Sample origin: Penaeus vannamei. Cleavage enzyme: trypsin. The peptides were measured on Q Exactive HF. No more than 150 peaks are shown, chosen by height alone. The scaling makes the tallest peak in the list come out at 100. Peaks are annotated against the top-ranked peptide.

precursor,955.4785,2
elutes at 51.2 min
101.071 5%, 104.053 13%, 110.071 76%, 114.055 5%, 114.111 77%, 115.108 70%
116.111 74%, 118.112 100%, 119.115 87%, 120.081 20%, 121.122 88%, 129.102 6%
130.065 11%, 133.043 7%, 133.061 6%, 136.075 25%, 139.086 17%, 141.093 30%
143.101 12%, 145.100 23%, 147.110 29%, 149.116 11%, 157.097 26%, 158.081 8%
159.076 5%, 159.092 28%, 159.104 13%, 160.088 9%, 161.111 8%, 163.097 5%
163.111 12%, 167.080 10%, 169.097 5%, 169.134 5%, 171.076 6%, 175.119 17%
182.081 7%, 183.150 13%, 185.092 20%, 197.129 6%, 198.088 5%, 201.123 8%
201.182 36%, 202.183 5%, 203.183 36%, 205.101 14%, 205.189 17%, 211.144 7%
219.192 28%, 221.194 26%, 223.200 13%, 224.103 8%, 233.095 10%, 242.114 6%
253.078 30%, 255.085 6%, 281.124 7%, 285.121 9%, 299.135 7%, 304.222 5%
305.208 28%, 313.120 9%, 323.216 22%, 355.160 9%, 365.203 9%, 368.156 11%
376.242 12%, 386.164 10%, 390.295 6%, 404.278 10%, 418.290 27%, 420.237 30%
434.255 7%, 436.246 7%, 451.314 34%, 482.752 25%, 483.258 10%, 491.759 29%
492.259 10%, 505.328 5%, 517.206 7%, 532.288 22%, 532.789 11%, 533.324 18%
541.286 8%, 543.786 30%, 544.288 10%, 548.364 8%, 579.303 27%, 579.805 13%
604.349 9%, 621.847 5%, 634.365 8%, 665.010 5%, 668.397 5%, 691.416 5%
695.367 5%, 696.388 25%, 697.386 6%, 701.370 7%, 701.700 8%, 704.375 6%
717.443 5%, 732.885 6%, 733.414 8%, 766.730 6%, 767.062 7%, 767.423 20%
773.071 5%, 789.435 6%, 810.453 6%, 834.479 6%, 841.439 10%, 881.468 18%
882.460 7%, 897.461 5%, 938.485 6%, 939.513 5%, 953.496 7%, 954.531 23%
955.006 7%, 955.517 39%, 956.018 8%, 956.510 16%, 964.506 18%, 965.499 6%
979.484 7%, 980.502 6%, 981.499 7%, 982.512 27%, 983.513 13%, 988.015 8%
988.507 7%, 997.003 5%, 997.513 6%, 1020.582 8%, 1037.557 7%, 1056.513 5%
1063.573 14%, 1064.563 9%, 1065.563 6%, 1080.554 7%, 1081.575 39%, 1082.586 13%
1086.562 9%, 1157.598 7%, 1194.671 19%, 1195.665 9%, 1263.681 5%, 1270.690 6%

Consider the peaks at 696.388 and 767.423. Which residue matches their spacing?
Delta = 71.035; match: alanine (A) (residue mass 71.037).

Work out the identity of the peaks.
104.053 imm(M), 114.111 tag reporter, 115.108 tag reporter, 116.111 tag reporter, 118.112 tag reporter, 119.115 tag reporter, 121.122 tag reporter, 136.075 imm(Y), 182.081 y1, 313.120 y2, 420.237 b1, 505.328 a2, 533.324 b2, 668.397 a3, 696.388 b3, 697.386 b3 isotope, 767.423 b4, 881.468 b5, 964.506 b6-H2O, 982.512 b6, 983.513 b6 isotope, 1063.573 b7-H2O, 1064.563 b7-NH3, 1065.563 b7-NH3 isotope, 1081.575 b7, 1082.586 b7 isotope, 1194.671 b8, 1195.665 b8 isotope, 1263.681 b9-H2O

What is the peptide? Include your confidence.
(itraq8)-DLYANTVLSGGTTMY, very high

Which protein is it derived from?
Tyrosine decarboxylase (A0A8F6U9R9), residues 696 to 710; number of other genes with the same peptide: 5.